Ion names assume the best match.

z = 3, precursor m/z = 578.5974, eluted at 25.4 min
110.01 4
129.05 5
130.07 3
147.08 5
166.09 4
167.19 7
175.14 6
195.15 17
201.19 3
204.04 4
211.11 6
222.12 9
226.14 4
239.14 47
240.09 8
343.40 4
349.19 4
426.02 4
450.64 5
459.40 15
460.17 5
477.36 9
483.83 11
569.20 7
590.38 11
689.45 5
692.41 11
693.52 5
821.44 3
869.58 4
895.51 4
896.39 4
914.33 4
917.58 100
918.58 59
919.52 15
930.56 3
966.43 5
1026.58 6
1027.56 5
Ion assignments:
| m/z | ion |
|---|---|
| 175.14 | y1 |
| 349.19 | y3 |
| 477.36 | y4 |
| 239.14 | y4^2+ |
| 590.38 | y5 |
| 689.45 | y6 |
| 914.33 | b8 |
| 459.40 | y4-H2O |
| 896.39 | b8-H2O |
| 110.01 | immonium H |
Sequence: DESQHTESMVLQSSR
Conf.: confident
Formula: C68H112N22O29S
Calculated mass: 1732.7686 Da
Precursor error: +1.0 ppm
Backbone bonds with an ion: 6 of 14
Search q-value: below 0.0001
Protein match: mRNA export factor GLE1 (GLE1, Q53GS7)
Residues: 110-124
Species: Homo sapiens
Neutral mass: 1732.770 Da
Order not fixed by the main ion series: D1-S8

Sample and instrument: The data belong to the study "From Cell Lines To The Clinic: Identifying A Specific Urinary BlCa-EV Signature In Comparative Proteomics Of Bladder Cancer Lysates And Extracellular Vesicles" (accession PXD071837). Sample organism: Homo sapiens. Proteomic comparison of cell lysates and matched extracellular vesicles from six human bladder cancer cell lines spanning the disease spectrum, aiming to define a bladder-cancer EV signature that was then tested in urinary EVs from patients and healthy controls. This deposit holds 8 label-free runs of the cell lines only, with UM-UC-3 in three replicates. Cleaved with trypsin. Fragmentation by HCD; spectra measured on Orbitrap Eclipse. Fragment tolerance: 0.5 m/z.